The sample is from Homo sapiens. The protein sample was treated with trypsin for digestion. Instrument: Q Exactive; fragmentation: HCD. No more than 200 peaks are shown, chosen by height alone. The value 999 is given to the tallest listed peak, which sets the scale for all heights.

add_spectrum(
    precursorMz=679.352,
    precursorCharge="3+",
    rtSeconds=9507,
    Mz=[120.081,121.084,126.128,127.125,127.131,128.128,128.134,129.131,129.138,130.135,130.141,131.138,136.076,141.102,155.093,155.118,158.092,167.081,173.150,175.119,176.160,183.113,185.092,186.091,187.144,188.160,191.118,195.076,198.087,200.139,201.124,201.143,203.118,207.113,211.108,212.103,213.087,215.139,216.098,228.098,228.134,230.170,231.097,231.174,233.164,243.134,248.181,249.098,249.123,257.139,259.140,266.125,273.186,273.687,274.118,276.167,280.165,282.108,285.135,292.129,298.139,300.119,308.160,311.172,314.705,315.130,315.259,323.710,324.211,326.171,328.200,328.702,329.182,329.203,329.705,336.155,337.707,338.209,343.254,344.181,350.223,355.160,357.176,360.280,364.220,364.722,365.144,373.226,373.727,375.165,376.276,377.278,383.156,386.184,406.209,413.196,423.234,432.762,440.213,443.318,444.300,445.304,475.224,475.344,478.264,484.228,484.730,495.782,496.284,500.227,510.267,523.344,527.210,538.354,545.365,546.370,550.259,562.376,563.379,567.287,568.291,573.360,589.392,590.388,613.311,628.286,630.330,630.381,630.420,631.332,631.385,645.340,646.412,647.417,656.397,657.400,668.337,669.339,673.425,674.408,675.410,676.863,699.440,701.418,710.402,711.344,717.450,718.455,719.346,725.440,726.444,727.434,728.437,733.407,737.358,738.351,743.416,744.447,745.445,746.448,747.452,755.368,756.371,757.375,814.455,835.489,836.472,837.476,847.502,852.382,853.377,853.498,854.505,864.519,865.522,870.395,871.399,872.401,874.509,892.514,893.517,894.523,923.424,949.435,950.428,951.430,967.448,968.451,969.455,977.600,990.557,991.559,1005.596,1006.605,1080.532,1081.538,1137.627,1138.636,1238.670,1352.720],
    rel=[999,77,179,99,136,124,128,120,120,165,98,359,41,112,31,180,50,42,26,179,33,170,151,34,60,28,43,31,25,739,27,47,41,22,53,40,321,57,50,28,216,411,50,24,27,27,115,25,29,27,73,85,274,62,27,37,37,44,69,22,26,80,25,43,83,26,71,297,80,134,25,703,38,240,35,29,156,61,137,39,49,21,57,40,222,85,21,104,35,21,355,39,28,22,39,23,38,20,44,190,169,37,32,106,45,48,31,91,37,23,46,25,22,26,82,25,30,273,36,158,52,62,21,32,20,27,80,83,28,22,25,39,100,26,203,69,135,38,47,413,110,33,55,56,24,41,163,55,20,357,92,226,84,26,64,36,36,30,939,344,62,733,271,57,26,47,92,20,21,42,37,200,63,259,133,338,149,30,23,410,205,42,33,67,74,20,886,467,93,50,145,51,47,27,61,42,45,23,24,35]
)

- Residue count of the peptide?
  Peptide length = 16 residues.

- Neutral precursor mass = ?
  2035.034 Da, calculated as (m/z − 1.00728) × 3.

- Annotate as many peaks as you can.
  175.119 y1 +R, 276.167 y2 +T, 423.234 y3 +F, 510.267 y4 +S, 567.287 y5 +G, 668.337 y6 +T, 755.368 y7 +S, 870.395 y8 +D, 967.448 y9 +P, 484.228 y9++, 1080.532 y10 +L, 343.254 b1 +(tmt)-L, 158.092 y1-NH3, 259.140 y2-NH3, 406.209 y3-NH3, 203.118 y3-H2O++, 550.259 y5-NH3, 737.358 y7-H2O, 852.382 y8-H2O, 949.435 y9-H2O, 950.428 y9-NH3, 475.224 y9-H2O++, 573.360 b3-CH4SO, 674.408 b4-CH4SO, 745.445 b5-CH4SO, 892.514 b6-CH4SO, 1005.596 b7-CH4SO, 315.259 a1, 274.118 GSF-H2O internal, 282.108 PDS-H2O internal, 292.129 GSF internal, 300.119 PDS internal, 326.171 LPD internal, 336.155 SFT internal, 120.081 immonium F, 230.170 cleaved tag, 126.128 tag reporter, 127.125 tag reporter, 127.131 tag reporter, 128.128 tag reporter, 128.134 tag reporter, 129.131 tag reporter, 129.138 tag reporter, 130.135 tag reporter, 130.141 tag reporter, 131.138 tag reporter, 121.084 immonium F 13C, 231.174 cleaved tag 13C, 484.730 y9++ 13C, 568.291 y5 13C, 669.339 y6 13C, 675.410 b4-CH4SO 13C, 746.448 b5-CH4SO 13C, 747.452 b5-CH4SO 13C2, 756.371 y7 13C, 757.375 y7 13C2, 871.399 y8 13C, 872.401 y8 13C2, 893.517 b6-CH4SO 13C, 894.523 b6-CH4SO 13C2, 951.430 y9-NH3 13C, 968.451 y9 13C, 969.455 y9 13C2, 1006.605 b7-CH4SO 13C, 1081.538 y10 13C

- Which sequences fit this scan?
  (tmt)-LM(ox)FTAFLPDSTGSFTR, very high, 99%

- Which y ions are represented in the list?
  y1, y2, y3, y4, y5, y6, y7, y8, y9 and y10.

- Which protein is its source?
  Nuclear factor NF-kappa-B p105 subunit (NFKB1, P19838), residues 214 to 229.

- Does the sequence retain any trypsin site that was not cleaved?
  No missed cleavages.

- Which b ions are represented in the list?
  b1.